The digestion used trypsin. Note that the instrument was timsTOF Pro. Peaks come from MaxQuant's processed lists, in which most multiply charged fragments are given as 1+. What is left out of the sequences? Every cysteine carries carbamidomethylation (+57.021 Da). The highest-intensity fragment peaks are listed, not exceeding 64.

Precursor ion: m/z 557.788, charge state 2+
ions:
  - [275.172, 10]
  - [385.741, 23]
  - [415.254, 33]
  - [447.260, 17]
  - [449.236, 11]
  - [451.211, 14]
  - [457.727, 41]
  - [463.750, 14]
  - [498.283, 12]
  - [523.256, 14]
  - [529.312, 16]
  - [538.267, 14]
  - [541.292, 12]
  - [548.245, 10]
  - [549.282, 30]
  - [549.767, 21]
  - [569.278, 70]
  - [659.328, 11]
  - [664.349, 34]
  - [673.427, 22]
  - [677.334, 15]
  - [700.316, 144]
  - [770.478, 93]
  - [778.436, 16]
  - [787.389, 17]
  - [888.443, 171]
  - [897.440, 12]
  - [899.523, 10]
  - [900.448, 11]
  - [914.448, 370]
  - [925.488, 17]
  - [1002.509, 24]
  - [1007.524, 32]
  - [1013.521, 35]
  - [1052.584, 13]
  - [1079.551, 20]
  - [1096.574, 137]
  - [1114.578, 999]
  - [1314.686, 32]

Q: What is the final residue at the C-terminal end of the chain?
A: Lysine, K.

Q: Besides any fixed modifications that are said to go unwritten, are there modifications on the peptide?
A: Reportable modification: yes; hydroxyisobutyrylation on K3.

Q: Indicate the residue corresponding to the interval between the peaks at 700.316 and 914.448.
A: The gap is 214.132, which matches lysine (K) with hydroxyisobutyrylation, residue mass 214.132.

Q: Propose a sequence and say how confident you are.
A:
#1 TVK[hydroxyisobutyryl]MMYQK: 90%

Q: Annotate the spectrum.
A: y2 at 275.172, b3 at 415.254, y6++ at 457.727, precursor-NH3++ at 549.282, y4 at 569.278, b5-H2O at 659.328, b5 at 677.334, y5 at 700.316, y6 at 914.448, y7 at 1013.521

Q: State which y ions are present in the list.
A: y2, y4, y5, y6 and y7.

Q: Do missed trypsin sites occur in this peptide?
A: Zero missed sites.